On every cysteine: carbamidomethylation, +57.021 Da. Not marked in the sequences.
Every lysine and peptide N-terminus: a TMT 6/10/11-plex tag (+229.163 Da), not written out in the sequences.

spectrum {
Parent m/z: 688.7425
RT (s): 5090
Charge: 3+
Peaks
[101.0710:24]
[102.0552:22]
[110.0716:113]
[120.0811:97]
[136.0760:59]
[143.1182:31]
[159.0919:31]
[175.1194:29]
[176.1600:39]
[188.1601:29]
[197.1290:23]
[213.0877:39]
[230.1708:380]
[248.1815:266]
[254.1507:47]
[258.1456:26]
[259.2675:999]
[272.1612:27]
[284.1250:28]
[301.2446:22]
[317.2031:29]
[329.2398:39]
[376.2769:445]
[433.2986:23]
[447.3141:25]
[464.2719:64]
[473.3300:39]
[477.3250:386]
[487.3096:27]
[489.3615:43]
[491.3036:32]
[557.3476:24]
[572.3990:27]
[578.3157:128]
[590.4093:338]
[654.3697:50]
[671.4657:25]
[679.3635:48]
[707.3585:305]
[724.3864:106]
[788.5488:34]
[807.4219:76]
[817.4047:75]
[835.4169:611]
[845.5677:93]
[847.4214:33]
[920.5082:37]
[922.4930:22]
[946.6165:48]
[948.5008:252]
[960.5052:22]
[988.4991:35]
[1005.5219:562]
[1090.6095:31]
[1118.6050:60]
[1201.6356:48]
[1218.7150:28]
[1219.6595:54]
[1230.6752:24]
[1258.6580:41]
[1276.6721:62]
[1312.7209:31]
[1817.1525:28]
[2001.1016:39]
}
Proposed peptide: SFNEQLGLTGVVLTK
How sure: 0.99
Modified residues: only the fixed ones
Elemental formula: C88[13C]8H160N20[15N]2O27
Share of listed intensity explained: 66%
Source protein: Signal recognition particle protein (ffh, P37105)
Species: Bacillus subtilis
Measured neutral mass: 2063.206 Da
Order not shown by the fragments: none
Assigned peaks:
| m/z | ion |
|---|---|
| 376.2769 | y1 |
| 477.3250 | y2 |
| 590.4093 | y3 |
| 788.5488 | y5 |
| 845.5677 | y6 |
| 946.6165 | y7 |
| 317.2031 | b1 |
| 464.2719 | b2 |
| 578.3157 | b3 |
| 707.3585 | b4 |
| 835.4169 | b5 |
| 948.5008 | b6 |
| 1005.5219 | b7 |
| 1118.6050 | b8 |
| 1219.6595 | b9 |
| 1276.6721 | b10 |
| 572.3990 | y3-H2O |
| 671.4657 | y4-H2O |
| 817.4047 | b5-H2O |
| 988.4991 | b7-NH3 |
| 1201.6356 | b9-H2O |
| 1258.6580 | b10-H2O |
| 679.3635 | a4 |
| 807.4219 | a5 |
| 920.5082 | a6 |
| 1090.6095 | a8 |
| 254.1507 | internal GLT-H2O |
| 258.1456 | internal TGV |
| 272.1612 | internal GLT |
| 101.0710 | imm Q |
| 102.0552 | imm E |
| 120.0811 | imm F |
| 230.1708 | cleaved tag |

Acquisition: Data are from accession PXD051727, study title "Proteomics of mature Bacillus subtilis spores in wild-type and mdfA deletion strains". The material is from Bacillus subtilis PY79. Sample details: strain: PY79; material: mature spores; extract: high pH reversed-phase peptide fraction; fraction: 6. The proteins were cleaved with trypsin. The spectra were recorded on Orbitrap Fusion.